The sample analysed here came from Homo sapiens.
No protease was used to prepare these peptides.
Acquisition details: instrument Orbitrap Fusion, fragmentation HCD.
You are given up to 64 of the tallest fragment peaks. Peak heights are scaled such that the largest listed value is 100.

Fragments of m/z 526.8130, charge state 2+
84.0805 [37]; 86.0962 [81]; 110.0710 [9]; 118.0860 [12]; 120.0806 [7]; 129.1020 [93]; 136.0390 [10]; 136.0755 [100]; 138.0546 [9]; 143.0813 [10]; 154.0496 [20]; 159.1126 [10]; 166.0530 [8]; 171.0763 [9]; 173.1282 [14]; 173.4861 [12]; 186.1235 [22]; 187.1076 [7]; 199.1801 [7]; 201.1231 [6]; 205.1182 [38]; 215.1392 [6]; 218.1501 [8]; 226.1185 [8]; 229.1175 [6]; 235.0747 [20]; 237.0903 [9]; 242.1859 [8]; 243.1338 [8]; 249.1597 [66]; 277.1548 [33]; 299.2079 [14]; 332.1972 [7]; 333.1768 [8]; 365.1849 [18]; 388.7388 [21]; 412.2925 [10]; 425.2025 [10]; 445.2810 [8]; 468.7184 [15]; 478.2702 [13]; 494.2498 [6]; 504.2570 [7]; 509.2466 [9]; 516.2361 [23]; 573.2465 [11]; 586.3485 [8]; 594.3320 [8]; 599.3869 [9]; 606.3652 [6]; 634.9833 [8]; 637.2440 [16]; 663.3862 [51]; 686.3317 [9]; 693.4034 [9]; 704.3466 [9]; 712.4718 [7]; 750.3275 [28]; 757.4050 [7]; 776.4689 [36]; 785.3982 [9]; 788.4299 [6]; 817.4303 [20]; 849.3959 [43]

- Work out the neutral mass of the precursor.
  That works out to 1051.611 Da: (m/z − 1.00728) × 2.

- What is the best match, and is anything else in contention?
  1. YLIGKIKAM(ox): 99%

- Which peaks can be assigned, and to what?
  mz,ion
166.0530,y1
237.0903,y2
365.1849,y3
478.2702,y4
606.3652,y5
663.3862,y6
332.1972,y6^2
776.4689,y7
388.7388,y7^2
445.2810,y8^2
277.1548,b2
599.3869,y6-CH4SO
712.4718,y7-CH4SO
249.1597,a2
299.2079,int(IGK)
412.2925,int(LIGK)
84.0805,imm K-NH3
86.0962,imm L/I
136.0755,imm Y

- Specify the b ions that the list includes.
  b2.

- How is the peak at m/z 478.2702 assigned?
  The annotation at m/z 478.2702 is y4, which stands for the last 4 residues (IKAM), charge 1+.

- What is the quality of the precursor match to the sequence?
  Using the theoretical m/z of 526.8123, one obtains an error of +1.4 ppm.

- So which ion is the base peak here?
  Assignment for m/z 136.0755: imm Y, i.e. the immonium ion of tyrosine.